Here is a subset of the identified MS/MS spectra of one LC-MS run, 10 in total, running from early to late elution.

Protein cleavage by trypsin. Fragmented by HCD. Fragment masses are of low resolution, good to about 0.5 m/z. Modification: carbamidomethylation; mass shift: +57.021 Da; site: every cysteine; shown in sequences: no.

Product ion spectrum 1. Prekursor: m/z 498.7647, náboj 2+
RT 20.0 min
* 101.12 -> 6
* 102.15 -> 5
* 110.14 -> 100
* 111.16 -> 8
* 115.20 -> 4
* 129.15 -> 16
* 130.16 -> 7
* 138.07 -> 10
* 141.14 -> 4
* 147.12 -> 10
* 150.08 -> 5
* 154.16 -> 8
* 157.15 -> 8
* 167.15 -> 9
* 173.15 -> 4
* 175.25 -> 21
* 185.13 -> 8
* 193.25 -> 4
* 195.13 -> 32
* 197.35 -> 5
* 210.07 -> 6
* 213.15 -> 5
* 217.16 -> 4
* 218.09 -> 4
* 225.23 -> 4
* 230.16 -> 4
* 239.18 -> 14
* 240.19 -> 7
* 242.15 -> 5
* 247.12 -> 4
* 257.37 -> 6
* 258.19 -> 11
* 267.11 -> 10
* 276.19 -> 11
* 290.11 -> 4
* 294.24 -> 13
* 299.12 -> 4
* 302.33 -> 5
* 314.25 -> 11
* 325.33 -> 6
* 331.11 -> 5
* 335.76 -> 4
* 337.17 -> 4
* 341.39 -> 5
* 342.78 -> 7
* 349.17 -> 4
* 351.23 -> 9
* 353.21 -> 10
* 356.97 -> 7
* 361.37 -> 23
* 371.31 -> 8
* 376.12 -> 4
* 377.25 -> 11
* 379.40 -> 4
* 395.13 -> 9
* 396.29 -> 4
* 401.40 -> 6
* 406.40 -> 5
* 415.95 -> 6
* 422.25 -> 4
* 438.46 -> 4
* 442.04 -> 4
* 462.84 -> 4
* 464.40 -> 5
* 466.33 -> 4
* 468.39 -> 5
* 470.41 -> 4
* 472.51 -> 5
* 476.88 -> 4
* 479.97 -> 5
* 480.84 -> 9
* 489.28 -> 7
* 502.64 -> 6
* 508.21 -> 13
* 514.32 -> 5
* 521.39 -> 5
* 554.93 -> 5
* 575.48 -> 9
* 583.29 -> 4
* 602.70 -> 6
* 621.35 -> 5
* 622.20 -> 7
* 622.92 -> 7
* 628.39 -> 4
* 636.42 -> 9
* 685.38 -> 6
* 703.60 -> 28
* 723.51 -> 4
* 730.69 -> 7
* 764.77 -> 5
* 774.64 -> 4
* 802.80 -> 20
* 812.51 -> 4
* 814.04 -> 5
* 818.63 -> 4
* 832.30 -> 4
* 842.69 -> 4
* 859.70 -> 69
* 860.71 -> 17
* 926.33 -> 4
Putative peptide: HGVQVDSVR (99%)
Peak identities:
167.15: a2
175.25: y1
195.13: b2
276.19: b3-H2O
294.24: b3
361.37: y3
521.39: b5
575.48: y5
636.42: b6
703.60: y6
723.51: b7
802.80: y7
859.70: y8
860.71: y8 M+1

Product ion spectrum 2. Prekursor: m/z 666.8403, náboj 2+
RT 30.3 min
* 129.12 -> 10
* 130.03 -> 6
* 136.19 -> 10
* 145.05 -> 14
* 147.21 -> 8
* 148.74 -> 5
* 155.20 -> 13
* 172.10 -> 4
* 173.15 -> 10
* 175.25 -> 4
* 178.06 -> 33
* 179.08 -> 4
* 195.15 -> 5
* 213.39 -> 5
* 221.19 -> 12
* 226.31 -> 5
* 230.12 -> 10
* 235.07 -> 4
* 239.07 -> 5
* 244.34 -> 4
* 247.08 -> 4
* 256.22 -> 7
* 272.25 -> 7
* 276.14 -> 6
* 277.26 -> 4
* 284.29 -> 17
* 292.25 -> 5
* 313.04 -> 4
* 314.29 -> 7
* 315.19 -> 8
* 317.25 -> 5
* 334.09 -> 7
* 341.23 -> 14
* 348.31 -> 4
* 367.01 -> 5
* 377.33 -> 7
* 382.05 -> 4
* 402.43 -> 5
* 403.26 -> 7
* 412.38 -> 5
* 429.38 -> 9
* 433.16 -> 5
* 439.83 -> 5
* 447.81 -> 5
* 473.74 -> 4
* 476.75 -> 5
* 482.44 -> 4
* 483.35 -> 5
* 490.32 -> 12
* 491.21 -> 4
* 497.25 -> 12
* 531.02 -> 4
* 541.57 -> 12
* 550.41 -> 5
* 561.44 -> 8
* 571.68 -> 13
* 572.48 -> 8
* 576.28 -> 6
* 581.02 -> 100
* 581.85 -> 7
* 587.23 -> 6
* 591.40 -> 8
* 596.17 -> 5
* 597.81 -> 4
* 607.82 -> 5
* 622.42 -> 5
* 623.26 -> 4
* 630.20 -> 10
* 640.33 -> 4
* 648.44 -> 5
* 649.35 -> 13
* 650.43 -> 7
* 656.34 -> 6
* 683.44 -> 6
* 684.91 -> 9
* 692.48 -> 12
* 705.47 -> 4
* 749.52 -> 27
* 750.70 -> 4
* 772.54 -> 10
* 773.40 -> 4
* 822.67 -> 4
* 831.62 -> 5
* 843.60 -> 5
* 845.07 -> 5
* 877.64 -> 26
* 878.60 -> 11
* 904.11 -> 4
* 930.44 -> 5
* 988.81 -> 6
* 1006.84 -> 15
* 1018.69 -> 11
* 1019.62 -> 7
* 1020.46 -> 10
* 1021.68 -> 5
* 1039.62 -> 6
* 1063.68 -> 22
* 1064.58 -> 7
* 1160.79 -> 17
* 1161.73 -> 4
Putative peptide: TAPGEQGTTLTTR (99%)
Peak identities:
145.05: a2
155.20: b2-H2O
173.15: b2
175.25: y1
276.14: y2
377.33: y3
490.32: y4
491.21: y4 M+1
581.02: y11++
591.40: y5
692.48: y6
749.52: y7
750.70: y7 M+1
843.60: b9
877.64: y8
878.60: y8 M+1
1006.84: y9
1039.62: b11-H2O
1063.68: y10
1064.58: y10 M+1
1160.79: y11
1161.73: y11 M+1

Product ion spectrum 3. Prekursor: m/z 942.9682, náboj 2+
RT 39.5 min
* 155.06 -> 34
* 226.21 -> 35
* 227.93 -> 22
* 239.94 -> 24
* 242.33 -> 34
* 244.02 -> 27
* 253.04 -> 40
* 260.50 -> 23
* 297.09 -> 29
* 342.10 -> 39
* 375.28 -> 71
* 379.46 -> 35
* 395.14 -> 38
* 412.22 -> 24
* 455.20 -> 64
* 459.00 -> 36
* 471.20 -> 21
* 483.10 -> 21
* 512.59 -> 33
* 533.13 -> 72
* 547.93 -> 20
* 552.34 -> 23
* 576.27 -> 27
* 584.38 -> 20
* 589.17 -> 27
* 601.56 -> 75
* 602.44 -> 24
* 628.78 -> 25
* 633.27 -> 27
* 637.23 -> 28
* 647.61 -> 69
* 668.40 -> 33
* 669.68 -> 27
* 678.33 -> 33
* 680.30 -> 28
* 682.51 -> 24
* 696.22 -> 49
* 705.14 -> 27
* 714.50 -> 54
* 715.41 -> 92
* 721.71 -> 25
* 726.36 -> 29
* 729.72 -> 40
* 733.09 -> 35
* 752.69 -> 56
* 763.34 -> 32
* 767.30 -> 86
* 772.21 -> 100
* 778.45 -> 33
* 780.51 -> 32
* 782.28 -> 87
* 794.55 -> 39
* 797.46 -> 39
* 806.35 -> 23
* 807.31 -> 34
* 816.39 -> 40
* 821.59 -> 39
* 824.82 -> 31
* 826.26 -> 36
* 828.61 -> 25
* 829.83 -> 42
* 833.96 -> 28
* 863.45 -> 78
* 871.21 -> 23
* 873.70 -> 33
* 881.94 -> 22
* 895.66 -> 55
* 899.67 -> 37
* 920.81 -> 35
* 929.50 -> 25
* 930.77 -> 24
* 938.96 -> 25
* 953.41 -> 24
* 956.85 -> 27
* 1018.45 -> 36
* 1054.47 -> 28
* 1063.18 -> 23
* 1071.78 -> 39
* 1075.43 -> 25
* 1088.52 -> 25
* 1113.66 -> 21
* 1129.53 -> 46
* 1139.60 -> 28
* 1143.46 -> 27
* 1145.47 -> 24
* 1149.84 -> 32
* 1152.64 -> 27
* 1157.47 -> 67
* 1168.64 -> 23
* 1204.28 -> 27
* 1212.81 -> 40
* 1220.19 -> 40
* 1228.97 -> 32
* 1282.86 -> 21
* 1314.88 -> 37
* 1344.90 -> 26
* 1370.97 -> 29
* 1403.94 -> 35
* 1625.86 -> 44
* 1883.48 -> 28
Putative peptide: TELNNNQDQVKPEDLK (90%)
Peak identities:
242.33: y2-H2O
260.50: y2
375.28: y3
584.38: y5-NH3
601.56: y5
602.44: y5 M+1
668.40: b6-H2O
714.50: y12++
729.72: y6
797.46: b7-NH3
828.61: y7
929.50: b8
956.85: y8
1071.78: y9
1139.60: b10-NH3
1625.86: b14

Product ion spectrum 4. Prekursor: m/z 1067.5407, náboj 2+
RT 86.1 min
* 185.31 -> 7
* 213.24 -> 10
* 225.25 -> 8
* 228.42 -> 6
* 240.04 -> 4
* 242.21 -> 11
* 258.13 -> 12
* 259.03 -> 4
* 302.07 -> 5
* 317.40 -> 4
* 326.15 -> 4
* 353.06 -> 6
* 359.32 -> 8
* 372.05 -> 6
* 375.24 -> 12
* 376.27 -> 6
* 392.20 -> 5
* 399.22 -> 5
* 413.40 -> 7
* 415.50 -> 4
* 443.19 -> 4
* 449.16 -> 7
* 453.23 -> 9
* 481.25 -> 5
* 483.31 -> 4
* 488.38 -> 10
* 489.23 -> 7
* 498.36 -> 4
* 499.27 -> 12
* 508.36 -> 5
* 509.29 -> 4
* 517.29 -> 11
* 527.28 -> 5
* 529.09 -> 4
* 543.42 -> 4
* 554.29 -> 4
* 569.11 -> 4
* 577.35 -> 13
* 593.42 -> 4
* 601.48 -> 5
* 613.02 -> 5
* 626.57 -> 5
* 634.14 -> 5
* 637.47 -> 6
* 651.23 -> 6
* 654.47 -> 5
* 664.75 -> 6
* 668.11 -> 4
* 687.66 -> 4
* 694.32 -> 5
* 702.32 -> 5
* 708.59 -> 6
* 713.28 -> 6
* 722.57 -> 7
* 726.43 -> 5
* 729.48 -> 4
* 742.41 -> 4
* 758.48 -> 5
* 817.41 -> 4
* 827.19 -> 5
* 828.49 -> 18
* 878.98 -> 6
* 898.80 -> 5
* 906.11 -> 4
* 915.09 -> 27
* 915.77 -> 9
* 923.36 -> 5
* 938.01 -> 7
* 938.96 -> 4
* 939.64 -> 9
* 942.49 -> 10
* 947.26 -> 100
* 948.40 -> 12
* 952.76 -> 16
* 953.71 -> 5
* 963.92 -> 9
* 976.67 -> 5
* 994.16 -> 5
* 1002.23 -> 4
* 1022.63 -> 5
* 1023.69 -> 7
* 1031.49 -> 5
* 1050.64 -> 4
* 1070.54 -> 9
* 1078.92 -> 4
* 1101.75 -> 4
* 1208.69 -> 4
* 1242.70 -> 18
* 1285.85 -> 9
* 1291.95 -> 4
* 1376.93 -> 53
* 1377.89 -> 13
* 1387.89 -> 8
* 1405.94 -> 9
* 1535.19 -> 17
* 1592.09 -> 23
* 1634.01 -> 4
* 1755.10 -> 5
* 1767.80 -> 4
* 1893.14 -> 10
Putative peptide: IQPGM(ox)GGTPDVIETAYLVEK (98%)
Peak identities:
225.25: b2-NH3
242.21: b2
375.24: y3
488.38: y4
543.42: b5
722.57: y6
758.48: b8
898.80: y17++
947.26: y18++
952.76: y8
1376.93: y12
1377.89: y12 M+1
1535.19: y14
1592.09: y15
1893.14: y18

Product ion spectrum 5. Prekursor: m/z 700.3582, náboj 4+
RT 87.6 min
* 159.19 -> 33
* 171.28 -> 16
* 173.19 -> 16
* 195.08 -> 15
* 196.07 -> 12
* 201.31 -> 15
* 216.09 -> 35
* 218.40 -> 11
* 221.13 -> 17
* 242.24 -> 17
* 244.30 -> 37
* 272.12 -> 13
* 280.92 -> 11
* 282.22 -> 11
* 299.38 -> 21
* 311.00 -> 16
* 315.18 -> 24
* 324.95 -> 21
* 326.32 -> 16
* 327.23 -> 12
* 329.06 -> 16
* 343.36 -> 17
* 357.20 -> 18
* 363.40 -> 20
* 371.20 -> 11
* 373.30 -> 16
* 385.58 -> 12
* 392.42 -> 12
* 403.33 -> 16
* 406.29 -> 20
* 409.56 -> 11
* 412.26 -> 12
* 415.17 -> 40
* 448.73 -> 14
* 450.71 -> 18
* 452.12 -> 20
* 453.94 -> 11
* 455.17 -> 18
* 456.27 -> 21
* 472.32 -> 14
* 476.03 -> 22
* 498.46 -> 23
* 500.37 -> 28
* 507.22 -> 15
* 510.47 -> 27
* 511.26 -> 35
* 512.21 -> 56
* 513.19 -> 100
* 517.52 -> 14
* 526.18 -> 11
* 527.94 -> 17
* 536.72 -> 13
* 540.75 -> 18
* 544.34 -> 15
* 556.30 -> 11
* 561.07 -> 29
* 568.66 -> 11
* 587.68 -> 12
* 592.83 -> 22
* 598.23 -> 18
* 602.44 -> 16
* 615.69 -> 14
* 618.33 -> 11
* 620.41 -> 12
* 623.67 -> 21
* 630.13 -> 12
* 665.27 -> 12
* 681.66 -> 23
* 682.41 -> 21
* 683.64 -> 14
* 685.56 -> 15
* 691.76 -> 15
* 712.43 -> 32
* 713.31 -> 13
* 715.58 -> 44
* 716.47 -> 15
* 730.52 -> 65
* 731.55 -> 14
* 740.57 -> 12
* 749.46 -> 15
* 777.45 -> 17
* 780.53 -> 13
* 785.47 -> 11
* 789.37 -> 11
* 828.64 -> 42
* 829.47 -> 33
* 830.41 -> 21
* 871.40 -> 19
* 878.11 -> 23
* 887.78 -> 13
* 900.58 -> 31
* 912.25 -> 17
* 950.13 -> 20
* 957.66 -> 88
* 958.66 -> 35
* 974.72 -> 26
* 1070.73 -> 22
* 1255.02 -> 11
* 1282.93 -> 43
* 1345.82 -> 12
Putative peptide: REDVETVAGWSATNPEVEIPFKPAR (99%)
Peak identities:
159.19: immonium W
201.31: b3++
326.32: y3-NH3
343.36: y3
373.30: a3
415.17: y7++ or b7++
500.37: b4
712.43: b6-H2O
713.31: b6-H2O M+1
715.58: y6
716.47: y6 M+1
730.52: b6
731.55: b6 M+1
749.46: y13++
828.64: y7
900.58: b8
950.13: y17++
957.66: y8
958.66: y8 M+1
1282.93: y11

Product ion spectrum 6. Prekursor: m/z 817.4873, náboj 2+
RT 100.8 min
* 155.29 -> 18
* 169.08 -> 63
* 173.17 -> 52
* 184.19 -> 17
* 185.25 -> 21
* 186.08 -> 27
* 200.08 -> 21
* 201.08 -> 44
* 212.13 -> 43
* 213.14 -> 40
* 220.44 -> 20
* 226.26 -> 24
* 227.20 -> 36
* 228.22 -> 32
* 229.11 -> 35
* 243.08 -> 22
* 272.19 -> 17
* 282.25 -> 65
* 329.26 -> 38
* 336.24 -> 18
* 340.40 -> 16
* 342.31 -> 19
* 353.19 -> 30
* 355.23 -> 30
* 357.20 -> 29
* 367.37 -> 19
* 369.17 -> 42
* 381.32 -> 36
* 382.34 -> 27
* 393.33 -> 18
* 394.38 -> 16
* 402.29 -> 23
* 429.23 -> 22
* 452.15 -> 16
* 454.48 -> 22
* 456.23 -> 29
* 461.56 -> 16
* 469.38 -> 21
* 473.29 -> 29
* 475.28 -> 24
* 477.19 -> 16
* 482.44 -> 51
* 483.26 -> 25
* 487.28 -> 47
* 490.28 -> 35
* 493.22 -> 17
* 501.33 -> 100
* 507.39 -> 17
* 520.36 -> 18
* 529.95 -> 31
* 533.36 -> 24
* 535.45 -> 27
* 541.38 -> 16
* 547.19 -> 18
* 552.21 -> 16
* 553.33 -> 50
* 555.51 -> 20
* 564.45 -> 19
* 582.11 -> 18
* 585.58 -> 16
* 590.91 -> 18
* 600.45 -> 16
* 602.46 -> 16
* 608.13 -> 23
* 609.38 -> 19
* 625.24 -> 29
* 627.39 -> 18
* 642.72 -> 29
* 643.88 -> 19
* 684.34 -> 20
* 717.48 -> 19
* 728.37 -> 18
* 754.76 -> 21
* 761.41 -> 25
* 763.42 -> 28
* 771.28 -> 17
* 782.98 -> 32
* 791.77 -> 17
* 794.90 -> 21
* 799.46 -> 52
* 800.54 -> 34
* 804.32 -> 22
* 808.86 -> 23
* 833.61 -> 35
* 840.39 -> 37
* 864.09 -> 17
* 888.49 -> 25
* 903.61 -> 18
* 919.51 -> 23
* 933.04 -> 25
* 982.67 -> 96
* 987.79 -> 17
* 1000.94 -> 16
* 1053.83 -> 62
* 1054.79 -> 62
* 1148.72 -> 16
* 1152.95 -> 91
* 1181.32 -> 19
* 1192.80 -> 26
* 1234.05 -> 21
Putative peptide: VTPAIVAPTALVPWAK (90%)
Peak identities:
173.17: a2
201.08: b2
369.17: b4
454.48: a5
482.44: b5
501.33: y4
600.45: y5
717.48: y14++
808.86: precursor-H2O++
903.61: b10-H2O
982.67: y9
1053.83: y10
1152.95: y11

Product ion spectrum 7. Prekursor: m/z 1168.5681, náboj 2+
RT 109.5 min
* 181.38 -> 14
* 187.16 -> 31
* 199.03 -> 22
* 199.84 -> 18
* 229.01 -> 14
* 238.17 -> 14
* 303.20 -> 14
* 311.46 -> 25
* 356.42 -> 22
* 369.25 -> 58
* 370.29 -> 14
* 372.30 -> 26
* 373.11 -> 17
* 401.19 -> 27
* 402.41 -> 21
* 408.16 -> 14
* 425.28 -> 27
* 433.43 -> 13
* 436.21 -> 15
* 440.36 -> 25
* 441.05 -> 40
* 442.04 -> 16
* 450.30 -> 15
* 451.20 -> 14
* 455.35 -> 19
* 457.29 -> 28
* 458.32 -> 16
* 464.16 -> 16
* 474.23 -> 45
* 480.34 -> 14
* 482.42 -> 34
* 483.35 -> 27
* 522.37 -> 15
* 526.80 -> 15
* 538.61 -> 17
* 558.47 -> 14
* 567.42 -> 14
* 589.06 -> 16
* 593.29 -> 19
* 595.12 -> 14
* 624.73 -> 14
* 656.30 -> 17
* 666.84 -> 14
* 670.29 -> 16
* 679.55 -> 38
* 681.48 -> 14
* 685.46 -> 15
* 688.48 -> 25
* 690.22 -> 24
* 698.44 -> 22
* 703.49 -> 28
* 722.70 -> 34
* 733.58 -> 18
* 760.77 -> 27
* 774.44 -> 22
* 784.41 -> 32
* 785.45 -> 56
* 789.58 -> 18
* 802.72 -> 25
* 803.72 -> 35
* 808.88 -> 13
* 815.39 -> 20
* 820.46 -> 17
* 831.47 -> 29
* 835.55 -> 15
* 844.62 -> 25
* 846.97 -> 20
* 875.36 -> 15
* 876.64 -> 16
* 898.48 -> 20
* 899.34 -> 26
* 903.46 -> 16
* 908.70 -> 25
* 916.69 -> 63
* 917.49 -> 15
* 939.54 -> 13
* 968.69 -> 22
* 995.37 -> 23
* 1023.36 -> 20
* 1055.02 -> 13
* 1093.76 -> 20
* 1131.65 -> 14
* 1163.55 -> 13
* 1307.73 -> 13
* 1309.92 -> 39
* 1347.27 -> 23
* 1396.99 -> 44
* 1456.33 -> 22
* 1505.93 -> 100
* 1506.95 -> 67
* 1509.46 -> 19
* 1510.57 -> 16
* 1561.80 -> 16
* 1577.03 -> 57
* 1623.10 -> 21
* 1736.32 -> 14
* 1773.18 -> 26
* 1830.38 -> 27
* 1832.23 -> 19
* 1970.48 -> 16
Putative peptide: EETFGPVAPVTIFDTEEEGLR (90%)
Peak identities:
474.23: y4
760.77: b7
803.72: a8
831.47: b8
1309.92: y11
1505.93: y13
1506.95: y13 M+1
1577.03: y14
1773.18: y16
1830.38: y17

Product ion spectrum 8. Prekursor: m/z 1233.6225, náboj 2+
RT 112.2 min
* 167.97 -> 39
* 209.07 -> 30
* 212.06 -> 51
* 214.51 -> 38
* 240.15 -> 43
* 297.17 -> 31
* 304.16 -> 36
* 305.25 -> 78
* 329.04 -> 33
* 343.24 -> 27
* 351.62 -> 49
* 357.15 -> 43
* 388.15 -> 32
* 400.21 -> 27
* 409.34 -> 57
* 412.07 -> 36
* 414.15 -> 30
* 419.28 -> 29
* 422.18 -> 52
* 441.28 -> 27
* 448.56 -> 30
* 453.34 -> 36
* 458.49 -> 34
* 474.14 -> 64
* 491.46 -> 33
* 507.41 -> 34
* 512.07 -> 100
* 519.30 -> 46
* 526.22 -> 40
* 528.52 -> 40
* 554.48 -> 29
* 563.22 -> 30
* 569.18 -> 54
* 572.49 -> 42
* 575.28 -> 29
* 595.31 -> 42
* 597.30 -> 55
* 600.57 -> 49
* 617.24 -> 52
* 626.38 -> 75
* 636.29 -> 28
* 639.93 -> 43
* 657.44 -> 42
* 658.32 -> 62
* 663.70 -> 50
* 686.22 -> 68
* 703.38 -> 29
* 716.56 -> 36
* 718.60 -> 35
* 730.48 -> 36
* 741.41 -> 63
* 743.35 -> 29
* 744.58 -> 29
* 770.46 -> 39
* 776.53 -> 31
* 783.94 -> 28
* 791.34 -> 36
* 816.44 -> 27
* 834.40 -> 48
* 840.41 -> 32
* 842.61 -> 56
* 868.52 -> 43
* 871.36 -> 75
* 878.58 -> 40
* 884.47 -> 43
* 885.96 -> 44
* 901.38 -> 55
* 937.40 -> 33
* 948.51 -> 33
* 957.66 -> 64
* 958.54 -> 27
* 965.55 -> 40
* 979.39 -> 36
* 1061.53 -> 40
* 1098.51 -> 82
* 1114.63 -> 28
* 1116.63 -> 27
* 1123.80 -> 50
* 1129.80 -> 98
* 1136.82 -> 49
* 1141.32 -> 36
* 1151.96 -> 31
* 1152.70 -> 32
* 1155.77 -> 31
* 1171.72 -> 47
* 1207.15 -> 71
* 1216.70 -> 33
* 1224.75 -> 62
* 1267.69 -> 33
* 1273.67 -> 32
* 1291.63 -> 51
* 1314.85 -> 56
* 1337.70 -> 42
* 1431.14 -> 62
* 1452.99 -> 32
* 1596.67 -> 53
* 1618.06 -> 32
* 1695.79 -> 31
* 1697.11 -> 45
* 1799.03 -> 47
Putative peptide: VQVSAYQLGDYLTADIEPLDAGK (90%)
Peak identities:
414.15: b4
600.57: y6
703.38: y13++
776.53: b7
842.61: y8
957.66: y9
958.54: y9 M+1
1061.53: b10
1129.80: y11
1337.70: b12

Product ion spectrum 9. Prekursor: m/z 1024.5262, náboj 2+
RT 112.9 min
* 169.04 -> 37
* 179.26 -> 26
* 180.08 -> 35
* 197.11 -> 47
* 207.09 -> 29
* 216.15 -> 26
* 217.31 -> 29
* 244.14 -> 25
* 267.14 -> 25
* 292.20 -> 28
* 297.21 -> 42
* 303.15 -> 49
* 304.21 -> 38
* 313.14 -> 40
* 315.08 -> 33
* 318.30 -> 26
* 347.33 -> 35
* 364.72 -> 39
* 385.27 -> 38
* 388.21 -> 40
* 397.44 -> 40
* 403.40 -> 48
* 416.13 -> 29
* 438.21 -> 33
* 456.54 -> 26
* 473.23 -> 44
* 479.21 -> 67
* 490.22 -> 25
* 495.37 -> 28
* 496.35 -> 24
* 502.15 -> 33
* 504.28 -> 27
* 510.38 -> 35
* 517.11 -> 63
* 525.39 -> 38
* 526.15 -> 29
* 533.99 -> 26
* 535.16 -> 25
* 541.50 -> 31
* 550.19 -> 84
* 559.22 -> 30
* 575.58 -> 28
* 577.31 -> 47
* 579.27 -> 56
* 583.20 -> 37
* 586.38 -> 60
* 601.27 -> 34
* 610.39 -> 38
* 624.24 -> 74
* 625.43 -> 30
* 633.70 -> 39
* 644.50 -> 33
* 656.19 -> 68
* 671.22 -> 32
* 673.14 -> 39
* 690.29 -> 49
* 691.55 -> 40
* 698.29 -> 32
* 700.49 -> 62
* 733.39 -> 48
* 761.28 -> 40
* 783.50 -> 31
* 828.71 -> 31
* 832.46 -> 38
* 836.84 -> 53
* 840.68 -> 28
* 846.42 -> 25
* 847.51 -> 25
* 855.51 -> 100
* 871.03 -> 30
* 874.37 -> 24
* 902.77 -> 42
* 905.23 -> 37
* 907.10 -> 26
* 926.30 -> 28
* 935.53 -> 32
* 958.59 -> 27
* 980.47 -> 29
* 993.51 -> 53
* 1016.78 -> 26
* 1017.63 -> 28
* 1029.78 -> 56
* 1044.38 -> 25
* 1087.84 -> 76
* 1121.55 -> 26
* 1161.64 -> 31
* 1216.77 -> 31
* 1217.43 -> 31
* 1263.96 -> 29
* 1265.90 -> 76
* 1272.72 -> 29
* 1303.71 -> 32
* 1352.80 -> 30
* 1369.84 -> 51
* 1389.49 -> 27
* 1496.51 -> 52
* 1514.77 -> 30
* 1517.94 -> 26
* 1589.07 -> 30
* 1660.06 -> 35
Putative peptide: AFVAGADISELAGLEGPFAGR (90%)
Peak identities:
303.15: y3
318.30: b3
517.11: b6
586.38: y6-H2O
733.39: y7
832.46: b9
846.42: y8
1087.84: y11
1216.77: y12
1303.71: y13
1514.77: y15-NH3
1660.06: y17

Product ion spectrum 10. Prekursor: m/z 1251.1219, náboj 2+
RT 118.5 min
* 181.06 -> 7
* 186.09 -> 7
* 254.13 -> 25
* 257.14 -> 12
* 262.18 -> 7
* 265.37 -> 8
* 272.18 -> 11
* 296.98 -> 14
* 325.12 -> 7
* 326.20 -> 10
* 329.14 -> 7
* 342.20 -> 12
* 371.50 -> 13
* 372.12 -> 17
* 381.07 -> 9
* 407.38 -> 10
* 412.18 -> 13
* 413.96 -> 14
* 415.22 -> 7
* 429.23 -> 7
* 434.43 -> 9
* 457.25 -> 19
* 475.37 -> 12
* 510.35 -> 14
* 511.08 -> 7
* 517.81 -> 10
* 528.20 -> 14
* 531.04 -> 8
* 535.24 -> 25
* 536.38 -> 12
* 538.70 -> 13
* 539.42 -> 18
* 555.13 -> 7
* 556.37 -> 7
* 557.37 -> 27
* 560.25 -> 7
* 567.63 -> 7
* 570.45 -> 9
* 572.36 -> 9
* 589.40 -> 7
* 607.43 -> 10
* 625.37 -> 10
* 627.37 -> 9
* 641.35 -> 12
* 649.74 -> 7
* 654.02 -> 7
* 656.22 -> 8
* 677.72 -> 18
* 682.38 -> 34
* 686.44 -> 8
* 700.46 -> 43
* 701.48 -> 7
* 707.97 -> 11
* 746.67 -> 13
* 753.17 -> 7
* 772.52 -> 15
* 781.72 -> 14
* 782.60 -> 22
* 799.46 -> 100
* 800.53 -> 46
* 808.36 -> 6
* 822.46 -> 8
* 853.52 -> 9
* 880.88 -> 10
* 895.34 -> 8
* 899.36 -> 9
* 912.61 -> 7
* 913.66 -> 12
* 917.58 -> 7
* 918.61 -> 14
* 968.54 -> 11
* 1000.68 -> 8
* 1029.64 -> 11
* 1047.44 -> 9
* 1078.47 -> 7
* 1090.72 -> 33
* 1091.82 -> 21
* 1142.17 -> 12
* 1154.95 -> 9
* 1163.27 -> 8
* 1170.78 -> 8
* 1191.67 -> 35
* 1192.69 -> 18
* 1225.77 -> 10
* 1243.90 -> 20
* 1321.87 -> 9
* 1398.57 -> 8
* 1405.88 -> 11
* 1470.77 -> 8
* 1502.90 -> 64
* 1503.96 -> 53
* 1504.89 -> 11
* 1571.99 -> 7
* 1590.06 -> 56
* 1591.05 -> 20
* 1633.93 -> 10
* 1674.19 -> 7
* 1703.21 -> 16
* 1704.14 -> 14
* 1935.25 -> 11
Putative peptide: (ac)-TQGQDQVLSPLTTPDEVDQFLK (99%)
Peak identities:
254.13: b2-H2O
272.18: b2
329.14: b3
407.38: y3
429.23: a4
457.25: b4
535.24: y4
555.13: b5-NH3
572.36: b5
682.38: b6-H2O
700.46: b6
701.48: b6 M+1
782.60: b7-NH3
799.46: b7
800.53: b7 M+1
895.34: b8-NH3
912.61: b8
1090.72: y9
1091.82: y9 M+1
1170.78: y21-H2O++
1191.67: y10
1405.88: y12
1502.90: y13
1503.96: y13 M+1
1571.99: y14-H2O
1590.06: y14
1591.05: y14 M+1
1703.21: y15
1704.14: y15 M+1